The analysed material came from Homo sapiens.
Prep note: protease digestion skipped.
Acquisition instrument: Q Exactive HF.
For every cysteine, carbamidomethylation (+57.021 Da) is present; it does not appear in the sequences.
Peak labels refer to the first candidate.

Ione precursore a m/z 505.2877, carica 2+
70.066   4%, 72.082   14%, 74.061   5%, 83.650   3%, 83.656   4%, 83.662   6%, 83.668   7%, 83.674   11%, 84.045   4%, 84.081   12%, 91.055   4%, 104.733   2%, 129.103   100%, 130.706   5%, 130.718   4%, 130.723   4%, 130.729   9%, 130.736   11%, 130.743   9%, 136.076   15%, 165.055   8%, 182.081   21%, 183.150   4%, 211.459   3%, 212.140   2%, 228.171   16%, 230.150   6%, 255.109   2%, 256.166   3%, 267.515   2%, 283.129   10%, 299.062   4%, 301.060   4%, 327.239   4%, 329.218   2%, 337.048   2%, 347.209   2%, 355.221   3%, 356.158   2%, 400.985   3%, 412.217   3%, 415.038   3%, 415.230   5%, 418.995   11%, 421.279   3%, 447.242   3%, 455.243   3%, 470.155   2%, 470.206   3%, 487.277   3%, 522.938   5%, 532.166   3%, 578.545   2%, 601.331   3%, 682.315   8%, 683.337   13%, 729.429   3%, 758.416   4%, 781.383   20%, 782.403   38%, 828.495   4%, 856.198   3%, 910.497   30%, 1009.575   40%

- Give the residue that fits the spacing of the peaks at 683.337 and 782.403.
  The residue mass of valine (V) is 99.068, which matches the gap of 99.066.

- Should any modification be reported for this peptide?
  Nope.

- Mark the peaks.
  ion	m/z
imm. V	72.082
imm. T	74.061
imm. K-NH3	84.081
imm. Y	136.076
y1	182.081
b2	228.171
y2	283.129
b3	327.239
b7-H2O^2	355.221
y8-NH3^2	447.242
y6	683.337
y7	782.403
b8	828.495
y8	910.497
prec	1009.575

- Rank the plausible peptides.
  VKVKNGTTY (firm, 99%)
Probably co-isolated: TKVDRSAAY, charge 2, m/z 505.77; its peaks: b2 230.150, b3 329.218, y6 682.315, b7 758.416, y7 781.383